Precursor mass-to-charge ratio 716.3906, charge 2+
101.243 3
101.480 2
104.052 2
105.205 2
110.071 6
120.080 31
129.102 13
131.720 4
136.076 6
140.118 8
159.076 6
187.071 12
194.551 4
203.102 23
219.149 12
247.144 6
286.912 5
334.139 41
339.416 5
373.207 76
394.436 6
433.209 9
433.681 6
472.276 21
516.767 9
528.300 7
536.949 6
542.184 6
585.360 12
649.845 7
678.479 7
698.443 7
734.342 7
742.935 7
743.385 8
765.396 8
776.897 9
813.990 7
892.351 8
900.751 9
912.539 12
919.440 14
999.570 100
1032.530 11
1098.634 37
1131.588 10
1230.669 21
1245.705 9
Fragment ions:
ion	m/z
y3+	373.21
y4+	472.28
y5+	585.36
y6+	698.44
y8+	912.54
y9+	999.57
y10+	1098.63
y11+	1245.71
b2+	187.07
b3+	334.14
b4+	433.21
y1-H2O+	129.10
a2+	159.08
internal-FV-CO	219.15
internal-FV	247.14
immonium F	120.08
Best candidate: GEFVSDVLLVPEK
Certainty: 0.99
Mods: none
Calculated monoisotopic mass: 1430.7657 Da
Mass error: +0.7 ppm
Share of listed intensity explained: 62%
Backbone bonds with an ion: 8 of 12
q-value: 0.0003
From protein: Amyloid beta precursor like protein 2 (APLP2, F1N226)
Position in protein: 136-148
Protein's organism: Bos taurus

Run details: Species: Bos taurus. Peptides analyzed as is, no protease digest.